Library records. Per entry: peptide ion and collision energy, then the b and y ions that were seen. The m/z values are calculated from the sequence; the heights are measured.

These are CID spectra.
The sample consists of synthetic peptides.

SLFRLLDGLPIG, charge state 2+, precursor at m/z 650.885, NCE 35
613.369, 100 b_11++
1015.594, 98 b_9+
730.461, 59 b_6+
286.176, 50 y_3+
571.309, 47 y_6+
556.827, 25 b_10++
607.369, 18 y_11++
902.509, 12 b_8+
617.377, 9 b_5+
550.827, 8 y_10++
399.260, 7 y_4+
845.488, 7 b_7+
504.293, 5 b_4+
684.393, 5 y_7+
797.477, 5 y_8+
423.248, 4 b_7++
953.578, 3 y_9+
1112.646, 3 b_10+
348.192, 2 b_3+
456.282, 2 y_5+
508.300, 2 b_9++
1100.646, 2 y_10+

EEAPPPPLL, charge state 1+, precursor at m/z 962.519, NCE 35
633.397, 100 y_6+
439.292, 16 y_4+
536.344, 15 y_5+
704.434, 8 y_7+
831.425, 7 b_8+
342.239, 1 y_3+

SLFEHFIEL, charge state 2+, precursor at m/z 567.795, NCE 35
874.446, 100 b_7+
502.248, 75 b_8++
1003.488, 60 b_8+
934.467, 23 y_7+
261.145, 19 y_2+
467.737, 9 y_7++
201.123, 7 b_2+
437.727, 5 b_7++
761.362, 5 b_6+
787.398, 3 y_6+
374.229, 2 y_3+
521.297, 2 y_4+
614.293, 2 b_5+
658.356, 2 y_5+
348.192, 1 b_3+
477.234, 1 b_4+
524.279, 1 y_8++

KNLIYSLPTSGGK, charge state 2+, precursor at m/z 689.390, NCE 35
909.468, 100 y_9+
1249.679, 43 y_12+
546.288, 39 y_6+
746.404, 36 y_8+
1022.552, 35 y_10+
832.493, 23 b_7+
1135.636, 23 y_11+
469.313, 14 b_4+
632.377, 14 b_5+
659.372, 11 y_7+
356.229, 6 b_3+
243.145, 4 b_2+
719.409, 4 b_6+
348.188, 3 y_4+
1231.668, 3 b_12+
261.156, 2 y_3+
587.827, 2 b_11++
616.338, 2 b_12++
625.343, 2 y_12++
1030.593, 2 b_9+
1117.625, 2 b_10+
1174.647, 2 b_11+
449.235, 1 y_5+

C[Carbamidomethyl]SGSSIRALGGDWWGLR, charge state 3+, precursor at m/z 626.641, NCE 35
466.735, 100 b_9++
815.926, 47 y_15++
946.453, 26 y_8+
787.415, 13 y_14++
523.756, 12 b_11++
743.899, 11 y_13++
832.410, 9 y_6+
932.462, 9 b_9+
473.730, 7 y_8++
495.245, 7 b_10++
531.304, 7 y_4+
581.269, 7 b_12++
717.383, 6 y_5+
345.224, 4 y_3+
643.841, 4 y_11++
700.383, 4 y_12++
819.378, 4 b_8+
410.193, 3 b_8++
767.349, 3 b_14++
859.442, 3 y_16++
889.432, 3 y_7+
248.070, 2 b_2+
374.674, 2 b_7++
392.123, 2 b_4+
479.155, 2 b_5+
530.272, 2 y_9++
674.309, 2 b_13++
305.091, 1 b_3+
359.195, 1 y_5++
445.219, 1 y_7++
592.240, 1 b_6+
748.341, 1 b_7+
852.402, 1 b_16++

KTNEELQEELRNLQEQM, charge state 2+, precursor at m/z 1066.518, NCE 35
927.963, 100 b_15++
991.993, 98 b_16++
1002.471, 76 y_16++
918.446, 66 y_7+
863.442, 61 b_14++
1031.530, 50 y_8+
1289.615, 41 y_10+
1597.818, 39 b_13+
1160.573, 36 y_9+
1530.758, 30 y_12+
1417.674, 29 y_11+
1370.691, 25 b_11+
1101.506, 20 b_9+
1214.590, 19 b_10+
972.463, 18 b_8+
715.362, 17 b_6+
1659.801, 17 y_13+
843.421, 14 b_7+
1484.734, 13 b_12+
799.413, 12 b_13++
1725.877, 12 b_14+
602.278, 11 b_5+
1854.919, 8 b_15+
951.947, 7 y_15++
535.218, 6 y_4+
407.159, 5 y_3+
762.345, 5 y_6+
1902.886, 5 y_15+
742.871, 4 b_12++
1788.843, 4 y_14+
473.235, 3 b_4+
648.302, 3 y_5+
894.925, 3 y_14++
551.257, 2 b_9++
580.790, 2 y_9++
709.341, 1 y_11++

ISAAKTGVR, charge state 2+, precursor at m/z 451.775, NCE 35
395.233, 100 y_8++
432.257, 34 y_4+
351.716, 30 y_7++
702.426, 22 y_7+
560.352, 20 y_5+
631.389, 20 y_6+
343.198, 11 b_4+
331.209, 10 y_3+
789.458, 7 y_8+
201.123, 6 b_2+
272.160, 5 b_3+
316.198, 5 y_6++
728.430, 5 b_8+
175.119, 4 y_1+
315.184, 4 b_7++
572.340, 4 b_6+
471.293, 3 b_5+
280.679, 2 y_5++
629.362, 2 b_7+
236.150, 1 b_5++
274.187, 1 y_2+

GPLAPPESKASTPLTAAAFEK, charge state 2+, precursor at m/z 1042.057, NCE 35
872.959, 100 y_17++
908.478, 13 y_18++
947.520, 7 y_9+
1744.912, 7 y_17+
1136.595, 6 b_12+
948.515, 5 b_10+
1206.636, 5 y_12+
795.430, 4 b_17++
1135.599, 4 y_11+
1421.763, 3 y_14+
1589.853, 3 b_17+
1647.859, 3 y_16+
494.261, 2 y_4+
565.298, 2 y_5+
636.335, 2 y_6+
662.351, 2 b_7+
824.433, 2 y_16++
1334.731, 2 y_13+
423.224, 1 y_3+
737.383, 1 y_7+
749.383, 1 b_8+
969.004, 1 b_20++
1660.891, 1 b_18+

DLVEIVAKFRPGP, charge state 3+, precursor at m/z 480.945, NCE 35
606.859, 100 y_11++
557.324, 30 y_10++
426.246, 27 y_4+
434.761, 25 b_8++
229.118, 16 b_2+
573.314, 13 y_5+
508.295, 10 b_9++
213.627, 7 y_4++
436.261, 6 y_8++
868.514, 6 b_8+
328.187, 5 b_3+
492.803, 5 y_9++
386.727, 4 y_7++
457.229, 3 b_4+
570.313, 3 b_5+
669.382, 3 b_6+
740.419, 3 b_7+
287.161, 2 y_5++
351.208, 2 y_6++
1015.582, 2 b_9+
634.872, 1 b_11++